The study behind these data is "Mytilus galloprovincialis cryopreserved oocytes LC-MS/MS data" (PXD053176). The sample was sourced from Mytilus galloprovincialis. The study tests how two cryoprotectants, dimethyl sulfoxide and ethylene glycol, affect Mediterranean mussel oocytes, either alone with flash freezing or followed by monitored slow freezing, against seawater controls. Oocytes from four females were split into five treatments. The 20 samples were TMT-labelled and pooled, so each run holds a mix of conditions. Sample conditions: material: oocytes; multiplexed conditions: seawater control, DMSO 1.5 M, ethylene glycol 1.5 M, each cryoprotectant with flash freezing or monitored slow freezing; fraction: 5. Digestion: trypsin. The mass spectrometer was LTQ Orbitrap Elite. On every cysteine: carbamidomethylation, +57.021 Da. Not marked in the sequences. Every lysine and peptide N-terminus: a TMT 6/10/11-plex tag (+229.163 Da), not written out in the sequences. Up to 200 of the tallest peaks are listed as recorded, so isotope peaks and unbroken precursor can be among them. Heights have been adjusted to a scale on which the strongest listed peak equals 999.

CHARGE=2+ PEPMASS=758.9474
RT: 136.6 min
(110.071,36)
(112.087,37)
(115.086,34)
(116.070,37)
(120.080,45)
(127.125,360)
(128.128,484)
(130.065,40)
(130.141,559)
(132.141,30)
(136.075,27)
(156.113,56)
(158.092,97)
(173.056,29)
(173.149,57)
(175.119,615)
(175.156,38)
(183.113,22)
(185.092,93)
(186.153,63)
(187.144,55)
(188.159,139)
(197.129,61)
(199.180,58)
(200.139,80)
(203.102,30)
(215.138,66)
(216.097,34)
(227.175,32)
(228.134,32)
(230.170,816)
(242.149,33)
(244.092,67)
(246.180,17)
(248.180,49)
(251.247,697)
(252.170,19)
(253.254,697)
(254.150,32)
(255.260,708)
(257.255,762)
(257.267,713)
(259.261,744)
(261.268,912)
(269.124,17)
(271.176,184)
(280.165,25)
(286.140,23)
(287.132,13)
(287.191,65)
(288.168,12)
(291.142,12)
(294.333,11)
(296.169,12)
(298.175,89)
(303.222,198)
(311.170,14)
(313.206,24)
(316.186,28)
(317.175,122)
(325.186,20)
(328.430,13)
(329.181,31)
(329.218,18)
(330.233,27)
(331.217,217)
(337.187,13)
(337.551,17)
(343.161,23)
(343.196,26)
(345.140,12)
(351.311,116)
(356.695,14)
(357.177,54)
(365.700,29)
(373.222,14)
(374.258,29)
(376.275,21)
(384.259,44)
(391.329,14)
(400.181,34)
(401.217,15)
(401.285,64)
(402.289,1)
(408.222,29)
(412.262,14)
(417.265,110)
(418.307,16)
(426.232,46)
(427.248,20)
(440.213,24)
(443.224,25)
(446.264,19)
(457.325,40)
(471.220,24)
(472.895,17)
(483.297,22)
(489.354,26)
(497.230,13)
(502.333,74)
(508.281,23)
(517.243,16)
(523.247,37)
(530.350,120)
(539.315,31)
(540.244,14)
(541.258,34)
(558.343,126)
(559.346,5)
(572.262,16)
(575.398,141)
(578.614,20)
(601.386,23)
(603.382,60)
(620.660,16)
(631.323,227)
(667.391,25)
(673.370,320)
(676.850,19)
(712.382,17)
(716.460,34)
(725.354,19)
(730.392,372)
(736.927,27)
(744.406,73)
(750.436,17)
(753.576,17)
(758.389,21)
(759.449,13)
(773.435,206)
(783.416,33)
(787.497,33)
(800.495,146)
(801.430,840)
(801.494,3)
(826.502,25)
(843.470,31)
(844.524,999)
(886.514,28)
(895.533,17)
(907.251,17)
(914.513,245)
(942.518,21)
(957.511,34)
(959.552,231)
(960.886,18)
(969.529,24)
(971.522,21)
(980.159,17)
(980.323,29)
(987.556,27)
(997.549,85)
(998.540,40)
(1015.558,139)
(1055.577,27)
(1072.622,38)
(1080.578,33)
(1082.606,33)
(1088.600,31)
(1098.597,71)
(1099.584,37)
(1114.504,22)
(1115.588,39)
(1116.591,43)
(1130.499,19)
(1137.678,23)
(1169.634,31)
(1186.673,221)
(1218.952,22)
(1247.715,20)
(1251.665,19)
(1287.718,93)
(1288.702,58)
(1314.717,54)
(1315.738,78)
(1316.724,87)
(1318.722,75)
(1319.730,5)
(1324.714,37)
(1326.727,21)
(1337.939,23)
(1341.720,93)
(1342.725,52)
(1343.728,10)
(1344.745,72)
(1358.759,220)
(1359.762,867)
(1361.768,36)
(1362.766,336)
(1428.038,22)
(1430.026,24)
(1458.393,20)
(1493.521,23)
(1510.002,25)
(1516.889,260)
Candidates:
1. TNIDGALTTIIR [firm]
Modifications: only the fixed ones
Chemical formula: C63[13C]4H118N17[15N]O21
Theoretical neutral mass: 1515.8823 Da
Error: -1.4 ppm
Cleavages seen: 10 of 11
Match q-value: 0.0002
Protein: Nuclear pore complex protein Nup210 (MGAL_10B008439, A0A8B6F7I0)
Location: 352-363
Species: Mytilus galloprovincialis
Observed mass: 1515.880 Da
Residues whose order the peaks leave open: none
Fragment annotation: y(8) 844.524 | b(6) 801.430 | whole tag 230.170 | y(1) 175.119 | reporter ion 130.141 | reporter ion 128.128 | b(5) 730.392 | reporter ion 127.125 | b(4) 673.370 | precursor 1516.889 | b(7) 914.513 | y(9) 959.552 | y(11) 1186.673 | b(1) 331.217 | a(6) 773.435 | a(1) 303.222 | y(2)-17 271.176 | b(8) 1015.558 | b(3) 558.343 | a(3) 530.350 | a(2) 417.265 | y(1)-17 158.092 | LTT-18 internal 298.175 | b(8)-18 997.549 | y(4) 502.333 | b(9)-18 1098.597 | DGA internal 244.092 | y(3) 401.285 | y(5) 603.382 | IDGA internal 357.177 | y(3)-17 384.259 | y(10) 1072.622 | b(9)-17 1099.584 | R-17 immonium 112.087 | y(6) 716.460 | NIDG internal 400.181 | b(6)-18 783.416 | GAL internal 242.149 | y(7) 787.497 | a(7) 886.514 | LTT internal 316.186 | GALT internal 343.196 | y(8)-18 826.502 | NID internal 343.161 | IDG internal 286.140 | y(9)-17 942.518 | b(2)-18 427.248 | b(5)-18 712.382 | precursor-17^2+ 750.436 | b(3) isotope 559.346 | y(3) isotope 402.289